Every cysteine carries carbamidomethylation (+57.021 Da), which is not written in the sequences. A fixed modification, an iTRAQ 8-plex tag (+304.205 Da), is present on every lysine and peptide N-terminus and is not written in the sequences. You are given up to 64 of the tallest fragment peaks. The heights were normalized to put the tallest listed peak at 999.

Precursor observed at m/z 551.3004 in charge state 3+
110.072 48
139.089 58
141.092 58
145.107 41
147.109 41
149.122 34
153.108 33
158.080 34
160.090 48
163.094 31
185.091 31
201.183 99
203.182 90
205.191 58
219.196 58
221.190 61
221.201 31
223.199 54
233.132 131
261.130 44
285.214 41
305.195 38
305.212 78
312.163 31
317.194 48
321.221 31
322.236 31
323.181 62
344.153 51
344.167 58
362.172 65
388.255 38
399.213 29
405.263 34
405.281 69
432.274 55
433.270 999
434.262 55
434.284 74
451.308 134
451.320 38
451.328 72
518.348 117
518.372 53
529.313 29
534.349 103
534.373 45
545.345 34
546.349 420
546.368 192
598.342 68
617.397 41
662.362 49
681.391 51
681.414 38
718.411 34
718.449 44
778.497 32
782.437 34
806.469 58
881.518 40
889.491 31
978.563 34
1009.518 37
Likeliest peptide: QIPYTM[Oxidation]M[Oxidation]K (prob. 0.99)
Chemical formula: C59[13C]14H122N16[15N]2O20S2 | Theoretical neutral mass: 1650.8935 Da | Error: -8.5 ppm | Explained intensity: 42% | Bonds covered: 6 of 7 | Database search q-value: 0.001 | Stretches of unproven order: T5-M6
Annotation:
110.072 48 ?
139.089 58 ?
141.092 58 ?
145.107 41 ?
147.109 41 ?
149.122 34 ?
153.108 33 ?
158.080 34 ?
160.090 48 ?
163.094 31 ?
185.091 31 ?
201.183 99 ?
203.182 90 ?
205.191 58 ?
219.196 58 ?
221.190 61 ?
221.201 31 ?
223.199 54 ?
233.132 131 ?
261.130 44 ?
285.214 41 ?
305.195 38 ?
305.212 78 whole tag
312.163 31 ?
317.194 48 ?
321.221 31 ?
322.236 31 ?
323.181 62 ?
344.153 51 ?
344.167 58 ?
362.172 65 internal-PYT
388.255 38 ?
399.213 29 ?
405.263 34 ?
405.281 69 a1
432.274 55 ?
433.270 999 b1
434.262 55 ?
434.284 74 y1-NH3
451.308 134 ?
451.320 38 y1
451.328 72 ?
518.348 117 ?
518.372 53 ?
529.313 29 ?
534.349 103 ?
534.373 45 ?
545.345 34 ?
546.349 420 b2
546.368 192 ?
598.342 68 y2
617.397 41 ?
662.362 49 ?
681.391 51 y3-CH4SO
681.414 38 ?
718.411 34 ?
718.449 44 ?
778.497 32 ?
782.437 34 y4-CH4SO
806.469 58 b4
881.518 40 ?
889.491 31 b5-H2O
978.563 34 ?
1009.518 37 y5

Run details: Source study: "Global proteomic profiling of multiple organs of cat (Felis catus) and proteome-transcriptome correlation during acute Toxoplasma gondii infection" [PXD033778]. Material from Felis catus was analysed. Conditions of this sample: time: 7 days post-infection. The enzyme used for digestion was trypsin. Spectrometer: TripleTOF 5600.